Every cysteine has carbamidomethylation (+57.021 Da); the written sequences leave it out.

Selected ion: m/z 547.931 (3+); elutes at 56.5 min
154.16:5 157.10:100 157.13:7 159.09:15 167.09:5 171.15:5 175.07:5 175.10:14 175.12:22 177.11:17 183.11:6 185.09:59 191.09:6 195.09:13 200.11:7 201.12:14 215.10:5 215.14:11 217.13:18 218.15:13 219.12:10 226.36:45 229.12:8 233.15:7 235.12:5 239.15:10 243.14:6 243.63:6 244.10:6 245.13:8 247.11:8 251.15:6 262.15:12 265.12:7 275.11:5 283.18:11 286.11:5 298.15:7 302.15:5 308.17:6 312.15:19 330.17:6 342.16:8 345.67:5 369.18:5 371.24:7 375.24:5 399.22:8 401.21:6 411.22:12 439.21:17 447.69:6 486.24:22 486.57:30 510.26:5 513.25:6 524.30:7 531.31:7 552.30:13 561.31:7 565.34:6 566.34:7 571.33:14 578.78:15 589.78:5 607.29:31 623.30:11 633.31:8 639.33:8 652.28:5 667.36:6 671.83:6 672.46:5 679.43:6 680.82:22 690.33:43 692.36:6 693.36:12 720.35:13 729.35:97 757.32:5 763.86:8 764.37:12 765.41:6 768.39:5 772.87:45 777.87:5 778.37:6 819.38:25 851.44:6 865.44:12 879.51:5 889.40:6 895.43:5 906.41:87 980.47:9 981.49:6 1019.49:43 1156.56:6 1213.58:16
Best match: PSPFGHLSEGFSHSR [firm]
Modifications: none
Calculated monoisotopic mass: 1640.7696 Da
Backbone bonds with an ion: 14 of 14
Protein: Sequestosome-1 (SQSTM1, Q13501)
Residues: 169-183
Neutral mass: 1640.771 Da
Peptide ends: one end was not made by the enzyme
Stretches of unproven order: none
Peak labels:
mz,ion
175.12,y_1
262.15,y_2
200.11,y_3^2
243.63,y_4^2
633.31,y_5
690.33,y_6
345.67,y_6^2
819.38,y_7
906.41,y_8
1019.49,y_9
510.26,y_9^2
1213.58,y_11
607.29,y_11^2
680.82,y_12^2
729.35,y_13^2
486.57,y_13^3
772.87,y_14^2
185.09,b_2
486.24,b_5
623.30,b_6
312.15,b_6^2
1156.56,b_11
578.78,b_11^2
720.35,y_13-H2O^2
763.86,y_14-H2O^2
157.10,a_2
167.09,internal GH-CO
183.11,internal LS-H2O
195.09,internal GH
201.12,internal LS
217.13,internal PF-CO
245.13,internal PF
251.15,internal HL
308.17,internal GHL
342.16,internal FGH
439.21,internal PFGH
552.30,internal PFGHL
639.33,internal PFGHLS

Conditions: The sample was prepared from Homo sapiens. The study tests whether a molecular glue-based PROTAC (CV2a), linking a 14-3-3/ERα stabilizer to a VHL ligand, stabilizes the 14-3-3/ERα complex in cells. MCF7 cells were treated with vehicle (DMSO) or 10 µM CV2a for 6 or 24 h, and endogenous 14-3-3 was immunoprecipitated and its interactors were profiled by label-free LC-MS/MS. The sample was digested using trypsin. Note that the data were acquired on Orbitrap Exploris 480 with HCD fragmentation.